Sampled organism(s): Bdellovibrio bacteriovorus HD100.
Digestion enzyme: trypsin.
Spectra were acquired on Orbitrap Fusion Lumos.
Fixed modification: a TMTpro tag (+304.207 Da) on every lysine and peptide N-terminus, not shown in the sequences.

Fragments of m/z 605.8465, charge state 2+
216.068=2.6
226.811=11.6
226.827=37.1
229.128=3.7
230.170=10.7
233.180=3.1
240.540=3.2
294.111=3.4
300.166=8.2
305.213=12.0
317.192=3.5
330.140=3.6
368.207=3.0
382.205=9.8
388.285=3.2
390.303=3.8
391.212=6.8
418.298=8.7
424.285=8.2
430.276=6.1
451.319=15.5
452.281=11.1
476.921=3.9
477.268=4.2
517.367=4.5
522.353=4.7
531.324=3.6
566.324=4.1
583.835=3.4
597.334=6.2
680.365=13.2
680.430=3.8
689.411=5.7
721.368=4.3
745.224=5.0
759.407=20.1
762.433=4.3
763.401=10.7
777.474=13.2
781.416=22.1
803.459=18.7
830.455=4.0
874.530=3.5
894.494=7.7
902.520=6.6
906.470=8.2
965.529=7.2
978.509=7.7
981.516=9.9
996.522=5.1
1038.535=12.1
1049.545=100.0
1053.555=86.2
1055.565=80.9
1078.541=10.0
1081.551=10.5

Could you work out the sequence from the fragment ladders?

Precursor: m/z 605.8465; charge: 2+; neutral mass: 1209.678 Da.

Stepping through the y ions from the C-terminus, beginning from water plus a proton (19.018):
y 317.192: +298.174 = a gap (residues unknown)
y 430.276: +113.084 = L/I
y 531.324: +101.048 = T
y 759.407: +228.083 = a gap (could be M + P, or N + N, in either order)
Interval from the last y ion to the full peptide (MH+): 451.28 = F with the terminal +304.21

b ladder, starting at 1.007 for a proton, read from the N-terminus:
b1 452.281: +451.274 = F with the terminal +304.21
b 566.324: +114.043 = maybe N, or G + G
b 680.365: +114.041 = N
b 781.416: +101.051 = T
b 894.494: +113.078 = L/I
b 965.529: +71.035 = A
Remaining mass between the last b ion and MH+ - H2O: 227.15 = a gap (could be A + R, or L/I + N, or Q + V, in either order)

Combined: F[114.043]NTLA[227.15]. These steps give only the mass of each gap. L = Leu or Ile.

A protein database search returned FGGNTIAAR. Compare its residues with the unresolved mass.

GG accounts for the 114.043 gap (calc. 114.043).
AR accounts for the 227.15 gap (calc. 227.138).
The whole peptide comes to 1209.679 Da, against 1209.678 measured.

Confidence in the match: almost certain
Identified fragments:
  229.128 y2-NH3
  300.166 y3-NH3
  305.213 cleaved tag
  317.192 y3
  424.285 a1
  430.276 y4
  452.281 b1
  531.324 y5
  566.324 b3
  597.334 precursor-NH3²⁺
  680.365 b4
  759.407 y8
  763.401 b5-H2O
  781.416 b5
  894.494 b6
  965.529 b7